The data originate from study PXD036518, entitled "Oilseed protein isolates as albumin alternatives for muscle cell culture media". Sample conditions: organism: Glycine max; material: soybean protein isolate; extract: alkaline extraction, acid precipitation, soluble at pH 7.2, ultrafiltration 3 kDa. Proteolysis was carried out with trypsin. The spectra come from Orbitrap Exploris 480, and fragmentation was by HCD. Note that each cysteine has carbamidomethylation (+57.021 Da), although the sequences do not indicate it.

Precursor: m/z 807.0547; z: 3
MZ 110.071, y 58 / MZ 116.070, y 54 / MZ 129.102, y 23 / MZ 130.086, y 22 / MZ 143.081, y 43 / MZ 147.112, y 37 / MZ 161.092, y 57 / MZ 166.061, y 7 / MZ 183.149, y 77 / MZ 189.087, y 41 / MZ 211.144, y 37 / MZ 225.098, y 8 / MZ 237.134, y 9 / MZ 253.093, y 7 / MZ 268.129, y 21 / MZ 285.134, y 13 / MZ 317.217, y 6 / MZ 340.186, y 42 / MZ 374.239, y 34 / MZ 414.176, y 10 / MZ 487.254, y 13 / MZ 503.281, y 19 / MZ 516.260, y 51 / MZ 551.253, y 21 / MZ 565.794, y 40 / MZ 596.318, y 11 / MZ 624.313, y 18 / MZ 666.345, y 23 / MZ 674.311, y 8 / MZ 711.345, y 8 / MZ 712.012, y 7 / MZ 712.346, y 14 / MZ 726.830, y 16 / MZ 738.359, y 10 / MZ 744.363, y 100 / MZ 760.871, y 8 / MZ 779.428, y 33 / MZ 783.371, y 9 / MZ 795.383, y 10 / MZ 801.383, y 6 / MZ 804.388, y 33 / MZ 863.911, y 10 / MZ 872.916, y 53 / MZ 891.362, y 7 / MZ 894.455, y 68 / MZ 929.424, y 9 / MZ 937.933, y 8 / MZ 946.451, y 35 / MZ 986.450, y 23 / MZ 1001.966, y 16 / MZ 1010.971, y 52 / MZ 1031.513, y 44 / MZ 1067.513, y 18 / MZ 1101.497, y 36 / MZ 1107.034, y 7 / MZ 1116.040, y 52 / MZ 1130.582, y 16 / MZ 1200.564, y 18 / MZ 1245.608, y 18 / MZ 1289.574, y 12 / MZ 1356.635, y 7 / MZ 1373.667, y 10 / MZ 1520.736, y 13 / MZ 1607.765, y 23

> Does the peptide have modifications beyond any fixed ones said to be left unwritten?
No, nothing to report.

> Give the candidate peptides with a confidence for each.
STPIEFHSFQDVHDLYEGGIK
Match confidence: 0.99
Alternative assignments: -

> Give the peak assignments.
744.36 is y19+++, 183.15 is int PI-CO, 894.46 is y8, 110.07 is H immonium, 161.09 is a2, 872.92 is y15++, 1010.97 is y17++, 1116.04 is y19++, 516.26 is y9++, 1031.51 is y9, 340.19 is int PIE, 189.09 is b2, 565.79 is y10++, 147.11 is y1, 211.14 is int PI, 946.45 is y16++, 374.24 is y4, 779.43 is y7, 804.39 is y14++, 129.10 is y1-H2O, 666.35 is y6, 1607.77 is y14, 130.09 is y1-NH3, 268.13 is b3-H2O, 503.28 is y5, 1245.61 is y11, 1067.51 is y18++, 624.31 is int PIEFH, 1130.58 is y10, 1001.97 is y17-H2O++, 712.35 is y18+++ isotope, 285.13 is int FH, 487.25 is int PIEF, 1520.74 is y13, 1289.57 is b11, 795.38 is y14-H2O++, 1373.67 is y12, 414.18 is int EFH, 863.91 is y15-H2O++, 237.13 is int VH, 937.93 is y16-NH3++, 711.35 is int PIEFHS, 760.87 is y13++, 225.10 is int HS, 253.09 is int HD, 1107.03 is y19-H2O++, 712.01 is y18+++, 1356.64 is y12-NH3, 317.22 is y3, 801.38 is p-NH3+++